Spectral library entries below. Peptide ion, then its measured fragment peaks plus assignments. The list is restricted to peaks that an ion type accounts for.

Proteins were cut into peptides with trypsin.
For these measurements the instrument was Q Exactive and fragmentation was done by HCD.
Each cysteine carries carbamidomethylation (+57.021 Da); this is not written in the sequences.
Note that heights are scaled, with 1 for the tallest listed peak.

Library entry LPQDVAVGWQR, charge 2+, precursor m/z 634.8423
101.071 (0.276) [Imm-Q];
175.119 (0.260) [y1];
183.149 (0.171) [a2];
211.144 (0.114) [b2];
228.134 (0.141) [int(AVG)];
341.145 (0.190) [int(PQD)];
440.216 (0.114) [int(PQDV)];
520.767 (0.120) [y9-H2O^2];
546.278 (0.323) [y4];
569.786 (0.160) [y10-NH3^2];
578.299 (1.000) [y10^2];
645.349 (0.200) [y5];
716.384 (0.404) [y6];
815.452 (0.193) [y7];
930.479 (0.359) [y8];
1058.539 (0.274) [y9]
Reliability: 99%